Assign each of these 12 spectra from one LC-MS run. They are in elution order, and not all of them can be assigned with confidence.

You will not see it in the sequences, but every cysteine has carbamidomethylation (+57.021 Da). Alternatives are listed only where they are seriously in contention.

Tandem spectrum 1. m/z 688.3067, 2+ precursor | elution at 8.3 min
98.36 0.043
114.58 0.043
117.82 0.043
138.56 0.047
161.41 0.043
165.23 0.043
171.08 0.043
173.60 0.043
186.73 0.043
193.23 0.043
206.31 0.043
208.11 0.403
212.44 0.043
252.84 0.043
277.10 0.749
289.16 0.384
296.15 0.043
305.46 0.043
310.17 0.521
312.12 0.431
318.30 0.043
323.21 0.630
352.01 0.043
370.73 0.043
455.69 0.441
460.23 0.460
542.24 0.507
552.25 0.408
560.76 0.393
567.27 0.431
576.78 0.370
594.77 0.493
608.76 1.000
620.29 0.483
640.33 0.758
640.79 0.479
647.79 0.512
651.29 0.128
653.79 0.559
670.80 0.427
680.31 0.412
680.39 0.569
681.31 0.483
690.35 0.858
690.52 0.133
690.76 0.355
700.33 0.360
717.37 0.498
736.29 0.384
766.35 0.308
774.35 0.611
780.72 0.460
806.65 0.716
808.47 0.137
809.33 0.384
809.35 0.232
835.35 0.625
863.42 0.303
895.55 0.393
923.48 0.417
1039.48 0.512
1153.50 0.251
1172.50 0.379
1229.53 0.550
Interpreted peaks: none
Top candidate: no reliable match

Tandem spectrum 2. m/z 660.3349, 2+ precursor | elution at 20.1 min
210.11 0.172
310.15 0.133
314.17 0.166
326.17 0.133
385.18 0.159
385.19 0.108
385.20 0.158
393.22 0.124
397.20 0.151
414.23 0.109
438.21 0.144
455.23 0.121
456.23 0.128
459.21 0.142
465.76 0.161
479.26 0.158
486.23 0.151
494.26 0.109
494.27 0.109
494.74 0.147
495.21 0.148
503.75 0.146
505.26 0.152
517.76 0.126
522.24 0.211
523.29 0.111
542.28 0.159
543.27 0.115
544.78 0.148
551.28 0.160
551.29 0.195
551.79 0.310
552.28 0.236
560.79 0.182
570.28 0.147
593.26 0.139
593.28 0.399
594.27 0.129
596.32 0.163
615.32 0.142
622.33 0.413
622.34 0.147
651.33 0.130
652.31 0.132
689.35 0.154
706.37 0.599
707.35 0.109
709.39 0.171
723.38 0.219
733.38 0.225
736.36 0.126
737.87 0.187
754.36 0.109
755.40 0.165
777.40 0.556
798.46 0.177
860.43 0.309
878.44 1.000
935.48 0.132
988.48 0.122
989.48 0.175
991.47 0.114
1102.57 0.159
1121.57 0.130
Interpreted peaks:
314.17	b3+
385.19	y3+
414.23	int LQTA
438.21	int AHTQ
494.74	y9-H2O++
503.75	y9++
522.24	y4+
543.27	b5+
551.29	y10-H2O++
551.79	y10-NH3++
593.28	y5+
651.33	parent-H2O++
706.37	y6+
709.39	b7-H2O+
777.40	y7+
860.43	y8-H2O+
878.44	y8+
935.48	b9+
988.48	y9-H2O+
989.48	y9-NH3+
1102.57	y10-NH3+
Top candidate: AELQTALAHTQH
Certainty: 99%
Also possible: n/a
Bond coverage: 7 of 11; Specificity: one end was not made by the enzyme; Residues the ladder does not order: A1-L3, T10-H12

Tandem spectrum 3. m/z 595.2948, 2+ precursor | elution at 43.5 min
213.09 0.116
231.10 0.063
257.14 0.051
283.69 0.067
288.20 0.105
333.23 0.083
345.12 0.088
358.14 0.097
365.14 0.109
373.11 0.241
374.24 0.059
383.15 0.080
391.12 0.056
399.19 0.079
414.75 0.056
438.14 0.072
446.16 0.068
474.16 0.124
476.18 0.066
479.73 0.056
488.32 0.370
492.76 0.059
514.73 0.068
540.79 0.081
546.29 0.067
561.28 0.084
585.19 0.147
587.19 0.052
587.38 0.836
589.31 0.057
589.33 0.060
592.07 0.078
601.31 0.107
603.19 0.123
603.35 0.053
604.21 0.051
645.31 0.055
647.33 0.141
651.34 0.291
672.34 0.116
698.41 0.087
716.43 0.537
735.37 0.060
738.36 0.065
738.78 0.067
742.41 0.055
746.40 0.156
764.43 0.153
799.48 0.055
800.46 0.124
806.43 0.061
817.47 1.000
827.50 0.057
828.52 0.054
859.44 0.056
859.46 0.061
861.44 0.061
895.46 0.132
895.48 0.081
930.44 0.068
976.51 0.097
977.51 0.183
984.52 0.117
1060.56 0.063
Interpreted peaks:
213.09	b2+
345.12	a3+
373.11	b3+
474.16	b4+
488.32	y4+
585.19	b5-H2O+
587.38	y5+
698.41	y6-H2O+
716.43	y6+
800.46	y7-NH3+
817.47	y7+
977.51	y8+
Top candidate: (+26)-EGCTEVSLLR
Certainty: 90%
Also possible: n/a
Bond coverage: 5 of 9; Residues the ladder does not order: E1-G2, S7-R10

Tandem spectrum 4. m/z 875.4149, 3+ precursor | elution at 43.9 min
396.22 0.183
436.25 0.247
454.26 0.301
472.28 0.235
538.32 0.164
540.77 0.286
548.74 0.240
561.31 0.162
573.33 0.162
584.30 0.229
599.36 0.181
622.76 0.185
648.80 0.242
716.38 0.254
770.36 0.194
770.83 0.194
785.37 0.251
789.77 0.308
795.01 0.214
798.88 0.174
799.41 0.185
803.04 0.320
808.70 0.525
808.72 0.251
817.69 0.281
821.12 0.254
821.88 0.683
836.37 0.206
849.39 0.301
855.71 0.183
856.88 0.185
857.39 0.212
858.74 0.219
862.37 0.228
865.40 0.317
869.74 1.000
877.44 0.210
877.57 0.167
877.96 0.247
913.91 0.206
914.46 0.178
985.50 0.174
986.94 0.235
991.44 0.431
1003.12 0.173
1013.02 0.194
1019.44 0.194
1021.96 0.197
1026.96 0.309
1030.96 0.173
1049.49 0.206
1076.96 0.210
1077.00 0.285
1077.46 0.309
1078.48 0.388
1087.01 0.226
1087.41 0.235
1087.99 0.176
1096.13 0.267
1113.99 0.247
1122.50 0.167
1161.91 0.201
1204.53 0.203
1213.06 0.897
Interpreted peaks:
454.26	b5-H2O+
472.28	b5+
573.33	b6+
584.30	b11++
648.80	b12++
770.36	b14++
799.41	y6+
869.74	parent-NH3+++
913.91	y15-NH3++
1021.96	b19-NH3++
1077.00	y18++
1078.48	b20-NH3++
1087.01	b20++
Top candidate: SIGTLTAHDRDEENTANSFLNYR
Certainty: 40%
Also possible: anything else (prob. 60%)

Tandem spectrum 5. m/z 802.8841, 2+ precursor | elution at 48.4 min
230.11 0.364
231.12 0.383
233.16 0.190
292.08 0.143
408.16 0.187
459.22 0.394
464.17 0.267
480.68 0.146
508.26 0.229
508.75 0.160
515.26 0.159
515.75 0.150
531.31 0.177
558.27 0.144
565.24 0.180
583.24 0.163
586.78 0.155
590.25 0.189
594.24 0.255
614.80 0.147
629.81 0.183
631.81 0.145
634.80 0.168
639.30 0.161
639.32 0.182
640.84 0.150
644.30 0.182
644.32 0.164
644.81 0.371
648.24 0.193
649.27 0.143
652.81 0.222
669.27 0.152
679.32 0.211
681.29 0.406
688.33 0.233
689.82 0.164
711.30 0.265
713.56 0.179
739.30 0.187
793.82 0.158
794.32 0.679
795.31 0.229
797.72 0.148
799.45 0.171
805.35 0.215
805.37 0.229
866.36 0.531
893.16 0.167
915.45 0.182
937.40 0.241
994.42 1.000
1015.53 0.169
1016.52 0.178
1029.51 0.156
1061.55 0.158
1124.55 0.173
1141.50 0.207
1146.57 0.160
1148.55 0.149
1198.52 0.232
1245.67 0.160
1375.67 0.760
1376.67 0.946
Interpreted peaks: none
Top candidate: none found

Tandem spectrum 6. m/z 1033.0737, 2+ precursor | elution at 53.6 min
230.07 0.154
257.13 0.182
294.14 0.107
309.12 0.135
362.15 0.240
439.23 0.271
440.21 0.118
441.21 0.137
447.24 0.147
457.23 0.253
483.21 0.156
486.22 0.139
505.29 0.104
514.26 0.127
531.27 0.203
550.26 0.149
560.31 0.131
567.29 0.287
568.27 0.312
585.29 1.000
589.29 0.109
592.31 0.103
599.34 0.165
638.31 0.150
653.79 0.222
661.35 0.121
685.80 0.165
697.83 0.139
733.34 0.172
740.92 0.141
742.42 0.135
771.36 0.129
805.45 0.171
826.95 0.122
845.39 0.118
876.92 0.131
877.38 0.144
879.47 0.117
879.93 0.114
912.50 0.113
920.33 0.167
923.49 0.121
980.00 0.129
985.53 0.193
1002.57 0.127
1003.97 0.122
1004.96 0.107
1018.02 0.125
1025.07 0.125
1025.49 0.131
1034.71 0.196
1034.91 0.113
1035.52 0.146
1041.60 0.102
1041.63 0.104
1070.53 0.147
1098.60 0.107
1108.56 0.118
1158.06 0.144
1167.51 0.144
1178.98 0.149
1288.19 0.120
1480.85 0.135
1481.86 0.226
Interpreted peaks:
257.13	int AAN
439.23	b5-H2O+
440.21	b5-NH3+
457.23	b5+
560.31	y5+
567.29	b6-H2O+
568.27	b6-NH3+
585.29	b6+
661.35	y6+
740.92	y15++
912.50	y18++
923.49	b10+
1041.60	y10+
1480.85	y15+
1481.86	y15+ iso1
Top candidate: VAANTQPGLATPAVITVTANR
Certainty: 85%
Also possible: anything else (prob. 15%)
Bond coverage: 7 of 20; Specificity: one end was not made by the enzyme; Residues the ladder does not order: V1-A3, N4-T5, P7-A10, P12-I15, V17-R21

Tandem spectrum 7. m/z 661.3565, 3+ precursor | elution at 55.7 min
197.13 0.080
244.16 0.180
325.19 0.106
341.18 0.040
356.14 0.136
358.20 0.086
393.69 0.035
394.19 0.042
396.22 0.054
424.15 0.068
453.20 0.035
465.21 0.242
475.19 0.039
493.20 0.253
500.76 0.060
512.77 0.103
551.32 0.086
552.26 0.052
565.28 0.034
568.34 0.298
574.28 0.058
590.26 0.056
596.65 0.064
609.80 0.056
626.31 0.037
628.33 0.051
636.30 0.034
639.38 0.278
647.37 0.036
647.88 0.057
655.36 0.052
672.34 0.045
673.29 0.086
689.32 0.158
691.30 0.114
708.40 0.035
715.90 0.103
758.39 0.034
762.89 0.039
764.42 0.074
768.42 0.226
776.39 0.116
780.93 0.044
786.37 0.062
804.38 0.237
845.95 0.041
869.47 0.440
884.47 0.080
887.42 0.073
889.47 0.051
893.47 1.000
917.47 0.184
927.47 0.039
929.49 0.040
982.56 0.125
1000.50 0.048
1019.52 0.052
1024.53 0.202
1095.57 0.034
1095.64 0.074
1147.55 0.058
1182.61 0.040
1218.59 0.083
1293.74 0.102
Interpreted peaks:
197.13	b2+
244.16	y2+
325.19	int PLN
341.18	y3-NH3+
356.14	int PEE
358.20	y3+
393.69	b7++
396.22	int APLN
465.21	int EHPT
493.20	int PEEH
500.76	b9++
551.32	y5-NH3+
552.26	b5+
568.34	y5+
590.26	int PEEHP
639.38	y6+
647.37	y12++
655.36	int PTLLTE
672.34	b12++
689.32	b6+
691.30	int PEEHPT
715.90	y13++
768.42	y7+
786.37	b7+
869.47	y8+
884.47	y16-H2O++
887.42	b8+
893.47	y16++
982.56	y9+
1000.50	b9+
1095.57	b10-H2O+
1095.64	y10+
1293.74	y12+
Top candidate: (+26)-VAPEEHPTLLTEAPLNPK
Certainty: 75%
Also possible: anything else (prob. 25%)

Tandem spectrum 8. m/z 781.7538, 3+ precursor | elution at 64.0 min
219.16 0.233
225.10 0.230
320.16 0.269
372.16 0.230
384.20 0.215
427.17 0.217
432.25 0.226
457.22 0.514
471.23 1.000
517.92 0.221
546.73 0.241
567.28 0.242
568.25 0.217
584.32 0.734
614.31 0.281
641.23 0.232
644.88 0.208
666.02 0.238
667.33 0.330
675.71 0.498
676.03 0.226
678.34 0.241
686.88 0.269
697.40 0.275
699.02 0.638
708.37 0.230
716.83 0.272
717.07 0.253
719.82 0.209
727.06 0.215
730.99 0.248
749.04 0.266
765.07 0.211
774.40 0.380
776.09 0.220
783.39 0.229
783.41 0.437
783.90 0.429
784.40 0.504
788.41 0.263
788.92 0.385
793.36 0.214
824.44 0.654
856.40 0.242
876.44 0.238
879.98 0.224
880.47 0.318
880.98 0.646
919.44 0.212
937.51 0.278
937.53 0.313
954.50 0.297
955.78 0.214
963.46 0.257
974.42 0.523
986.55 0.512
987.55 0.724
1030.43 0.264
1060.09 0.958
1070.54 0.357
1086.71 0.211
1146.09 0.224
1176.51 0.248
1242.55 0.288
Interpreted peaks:
225.10	b2+
320.16	y3+
372.16	b3+
457.22	y4+
471.23	b4+
568.25	y5-NH3+
584.32	b5+
686.88	y12-NH3++
697.40	b6+
776.09	parent-NH3+++
788.41	y14++
880.47	y16++
880.98	y16++ iso1
954.50	b9+
986.55	y18++
1060.09	y19++
Top candidate: SHFVLIAGEPLREPVIQHGPF
Certainty: 90%
Also possible: n/a
Bond coverage: 9 of 20; Specificity: one end was not made by the enzyme; Residues the ladder does not order: S1-H2, G8-E9, P10-Q17, G19-F21

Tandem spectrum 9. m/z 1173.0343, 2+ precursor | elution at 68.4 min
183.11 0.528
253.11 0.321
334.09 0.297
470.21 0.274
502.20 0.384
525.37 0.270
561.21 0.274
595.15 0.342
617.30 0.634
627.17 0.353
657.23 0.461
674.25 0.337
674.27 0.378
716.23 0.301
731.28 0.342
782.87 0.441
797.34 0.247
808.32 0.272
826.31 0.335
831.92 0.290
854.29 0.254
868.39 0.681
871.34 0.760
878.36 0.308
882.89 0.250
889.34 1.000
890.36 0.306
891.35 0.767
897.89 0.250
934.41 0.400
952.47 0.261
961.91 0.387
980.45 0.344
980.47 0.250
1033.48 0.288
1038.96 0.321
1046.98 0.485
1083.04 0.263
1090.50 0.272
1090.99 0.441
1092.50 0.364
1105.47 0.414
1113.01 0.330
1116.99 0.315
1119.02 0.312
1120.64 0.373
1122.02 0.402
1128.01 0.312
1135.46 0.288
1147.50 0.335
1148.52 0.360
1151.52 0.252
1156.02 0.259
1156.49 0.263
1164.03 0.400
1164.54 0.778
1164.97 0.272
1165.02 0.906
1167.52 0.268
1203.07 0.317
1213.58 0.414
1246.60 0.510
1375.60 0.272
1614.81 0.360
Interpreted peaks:
617.30	y6+
657.23	b7-NH3+
674.25	b7+
731.28	b8+
871.34	b10-H2O+
889.34	b10+
961.91	b20++
1046.98	b22++
1090.50	b23++
1147.50	y11+
1164.03	parent-H2O++
1164.54	parent-NH3++
1246.60	y12+
1614.81	y16+
Top candidate: GGICNGDGGTPLVCEGLAHGVASF
Certainty: 90%
Also possible: n/a
Bond coverage: 9 of 23; Specificity: one end was not made by the enzyme; Residues the ladder does not order: G1-D7, G9-T10, P11-L12, C14-A18, H19-G20, V21-A22

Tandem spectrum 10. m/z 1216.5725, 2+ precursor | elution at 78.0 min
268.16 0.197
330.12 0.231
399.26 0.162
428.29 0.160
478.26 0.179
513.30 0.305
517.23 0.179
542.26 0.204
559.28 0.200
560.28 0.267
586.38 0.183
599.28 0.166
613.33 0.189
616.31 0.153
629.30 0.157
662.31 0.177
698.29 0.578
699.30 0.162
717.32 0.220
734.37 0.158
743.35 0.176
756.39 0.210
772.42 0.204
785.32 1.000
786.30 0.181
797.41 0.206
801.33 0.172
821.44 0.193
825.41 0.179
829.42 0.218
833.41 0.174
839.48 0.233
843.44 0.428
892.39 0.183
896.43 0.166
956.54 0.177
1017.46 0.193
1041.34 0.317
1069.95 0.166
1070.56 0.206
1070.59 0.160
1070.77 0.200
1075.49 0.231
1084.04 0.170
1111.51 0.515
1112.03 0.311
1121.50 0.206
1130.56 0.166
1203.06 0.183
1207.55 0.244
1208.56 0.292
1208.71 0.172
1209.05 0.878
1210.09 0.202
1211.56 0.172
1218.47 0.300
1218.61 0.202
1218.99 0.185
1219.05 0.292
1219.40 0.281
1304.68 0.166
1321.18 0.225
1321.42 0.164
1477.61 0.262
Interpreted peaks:
399.26	b4+
616.31	b6+
698.29	y6+
772.42	b8+
785.32	y7+
825.41	b9-H2O+
843.44	b9+
956.54	b10+
1070.56	b11+
1207.55	parent-H2O++
1304.68	b13+
Top candidate: LTLACGGVALNSFDDLSPDCLGH
Certainty: 70%
Also possible: anything else (prob. 30%)

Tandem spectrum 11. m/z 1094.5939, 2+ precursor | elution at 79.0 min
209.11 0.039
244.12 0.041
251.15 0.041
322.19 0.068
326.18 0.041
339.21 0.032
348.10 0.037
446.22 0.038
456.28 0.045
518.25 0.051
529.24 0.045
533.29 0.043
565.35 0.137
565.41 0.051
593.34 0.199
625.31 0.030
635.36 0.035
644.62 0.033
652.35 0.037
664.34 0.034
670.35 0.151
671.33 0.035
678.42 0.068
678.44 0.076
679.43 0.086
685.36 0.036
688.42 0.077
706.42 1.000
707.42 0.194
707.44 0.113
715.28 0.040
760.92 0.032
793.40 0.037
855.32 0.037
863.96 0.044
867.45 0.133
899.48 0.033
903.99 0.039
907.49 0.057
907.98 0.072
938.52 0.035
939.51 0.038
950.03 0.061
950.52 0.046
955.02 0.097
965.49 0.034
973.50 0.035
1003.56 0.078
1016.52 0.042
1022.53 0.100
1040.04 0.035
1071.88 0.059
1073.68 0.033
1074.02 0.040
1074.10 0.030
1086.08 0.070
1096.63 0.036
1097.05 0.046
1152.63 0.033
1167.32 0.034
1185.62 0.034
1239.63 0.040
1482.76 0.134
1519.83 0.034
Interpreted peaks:
251.15	int HL
456.28	b5+
533.29	y5+
565.35	a6+
593.34	b6+
652.35	y6-H2O+
670.35	y6+
688.42	b7-H2O+
706.42	b7+
907.49	b18++
955.02	b19-H2O++
1003.56	b10+
1086.08	parent-NH3++
1185.62	y11+
1482.76	y14+
Top candidate: VTLAAHLPAEFTPAVHASLDK
Certainty: 90%
Also possible: n/a
Bond coverage: 7 of 20; Specificity: one end was not made by the enzyme; Residues the ladder does not order: V1-A5, P8-E10, F11-V15, A17-S18, L19-K21

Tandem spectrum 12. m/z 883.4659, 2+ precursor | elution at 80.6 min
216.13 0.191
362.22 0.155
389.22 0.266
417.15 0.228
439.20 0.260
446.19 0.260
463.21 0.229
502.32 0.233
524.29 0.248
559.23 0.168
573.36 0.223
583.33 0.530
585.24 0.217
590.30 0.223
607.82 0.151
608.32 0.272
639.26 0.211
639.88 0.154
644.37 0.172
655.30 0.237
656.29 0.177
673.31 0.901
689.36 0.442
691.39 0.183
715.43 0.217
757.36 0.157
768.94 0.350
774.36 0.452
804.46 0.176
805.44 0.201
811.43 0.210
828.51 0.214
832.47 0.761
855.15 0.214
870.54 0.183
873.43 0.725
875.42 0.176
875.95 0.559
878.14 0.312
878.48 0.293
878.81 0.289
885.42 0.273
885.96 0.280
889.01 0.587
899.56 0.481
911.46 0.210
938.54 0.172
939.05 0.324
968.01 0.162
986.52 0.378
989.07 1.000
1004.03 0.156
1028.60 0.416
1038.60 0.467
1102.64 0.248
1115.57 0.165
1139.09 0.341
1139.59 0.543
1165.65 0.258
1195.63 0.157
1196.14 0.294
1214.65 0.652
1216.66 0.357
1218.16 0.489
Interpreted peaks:
389.22	b4+
590.30	y4+
607.82	y10++
689.36	y11++
1214.65	y10+
Top candidate: ALGFYPAEITLTWQR
Certainty: 45%
Also possible: anything else (prob. 55%)

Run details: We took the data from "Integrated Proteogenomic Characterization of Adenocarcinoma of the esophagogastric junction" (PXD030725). In terms of species, the sample is from Homo sapiens. Proteomic and phosphoproteomic profiling of esophagogastric junction adenocarcinoma tumors and paired normal adjacent tissues from patients. The design supports tumor versus normal adjacent tissue comparisons and comparison of proteomic subtypes among tumors. Conditions of this sample: material: esophagogastric junction tissue. Proteins were proteolysed with trypsin. Measurements were performed with autoflex as the instrument.